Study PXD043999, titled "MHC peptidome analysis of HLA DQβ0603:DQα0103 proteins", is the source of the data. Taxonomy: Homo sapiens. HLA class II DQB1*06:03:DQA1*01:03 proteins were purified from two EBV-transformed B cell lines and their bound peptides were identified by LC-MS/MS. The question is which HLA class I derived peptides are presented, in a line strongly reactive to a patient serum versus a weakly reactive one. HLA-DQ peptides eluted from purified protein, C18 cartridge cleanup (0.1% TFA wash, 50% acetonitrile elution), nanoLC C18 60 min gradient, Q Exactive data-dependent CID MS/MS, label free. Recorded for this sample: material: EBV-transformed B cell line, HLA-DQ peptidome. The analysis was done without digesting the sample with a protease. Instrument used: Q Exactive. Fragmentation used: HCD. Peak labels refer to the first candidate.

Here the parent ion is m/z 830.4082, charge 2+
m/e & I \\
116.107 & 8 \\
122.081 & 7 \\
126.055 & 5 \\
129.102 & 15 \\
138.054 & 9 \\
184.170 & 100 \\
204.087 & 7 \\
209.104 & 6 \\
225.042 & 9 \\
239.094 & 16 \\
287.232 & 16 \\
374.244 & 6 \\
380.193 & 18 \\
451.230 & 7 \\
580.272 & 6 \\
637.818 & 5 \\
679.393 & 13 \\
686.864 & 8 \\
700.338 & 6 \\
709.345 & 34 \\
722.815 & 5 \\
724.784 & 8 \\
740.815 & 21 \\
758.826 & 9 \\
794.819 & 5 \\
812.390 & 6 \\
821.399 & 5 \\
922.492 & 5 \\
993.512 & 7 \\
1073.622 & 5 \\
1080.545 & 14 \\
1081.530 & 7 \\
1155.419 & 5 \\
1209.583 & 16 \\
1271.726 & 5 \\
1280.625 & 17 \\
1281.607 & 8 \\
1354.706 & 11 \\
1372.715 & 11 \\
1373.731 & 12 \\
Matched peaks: y6 679.393, y9 993.512, y10 1080.545, y11 1209.583, y12 1280.625, y13++ 709.345, b3 380.193, b4 451.230, b5 580.272, y1-H2O 129.102, y13-H2O++ 700.338, precursor-H2O++ 821.399
Likeliest peptide: LEHAESAQDFASRAK (very high)
Modified residues: none | Mass error: +0.4 ppm | Matched intensity: 33% | Cleavages seen: 6 of 14 | Protein match: Vacuole membrane protein 1 (VMP1, Q96GC9) | Observed mass: 1658.802 Da